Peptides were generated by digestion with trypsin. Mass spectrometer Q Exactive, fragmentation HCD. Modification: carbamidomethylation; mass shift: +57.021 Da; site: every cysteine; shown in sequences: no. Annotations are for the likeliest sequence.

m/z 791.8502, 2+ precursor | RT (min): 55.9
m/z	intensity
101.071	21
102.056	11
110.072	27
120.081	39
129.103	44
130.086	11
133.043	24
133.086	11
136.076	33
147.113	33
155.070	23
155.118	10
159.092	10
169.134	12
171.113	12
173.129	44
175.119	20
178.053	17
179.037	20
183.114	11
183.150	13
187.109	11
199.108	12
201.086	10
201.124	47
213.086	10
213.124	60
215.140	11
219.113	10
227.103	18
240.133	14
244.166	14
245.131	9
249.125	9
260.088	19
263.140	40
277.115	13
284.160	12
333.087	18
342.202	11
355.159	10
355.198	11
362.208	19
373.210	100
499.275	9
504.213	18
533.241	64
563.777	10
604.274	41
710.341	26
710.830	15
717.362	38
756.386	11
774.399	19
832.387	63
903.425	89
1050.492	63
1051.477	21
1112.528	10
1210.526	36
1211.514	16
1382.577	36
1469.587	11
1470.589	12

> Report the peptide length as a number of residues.
A total of 14 residues.

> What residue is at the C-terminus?
K, that is, lysine.

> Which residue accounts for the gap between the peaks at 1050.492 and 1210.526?
The peaks are 160.034 apart, matching cysteine (C) with carbamidomethylation with residue mass 160.031.

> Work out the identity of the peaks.
y3 (373.210), y8 (903.425), y4 (533.241), y7 (832.387), y9 (1050.492), b2 (201.124), a2 (173.129), y1-H2O (129.103), y5 (604.274), imm F (120.081), y6 (717.362), y12 (1382.577), y10 (1210.526), y1 (147.113), imm C(cam) (133.043), int. SGD (260.088), int. PE (227.103), int. GDC (333.087), b3-H2O (240.133), int. PE-CO (199.108), y1-NH3 (130.086), y3-H2O (355.198), b2-H2O (183.114), imm E (102.056), int. FA (219.113), b4-H2O (355.159)

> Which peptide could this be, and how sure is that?
LSGDCFADLACPEK
P(correct): 0.99

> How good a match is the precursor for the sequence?
Calculated m/z: 791.8474; error: +3.5 ppm.

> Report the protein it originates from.
Slit homolog 2 protein (SLIT2, O94813), residues 496 to 509.

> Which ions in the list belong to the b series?
b2.

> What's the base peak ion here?
The ion y3 accounts for m/z 373.210: the last 3 residues (PEK), charge 1+.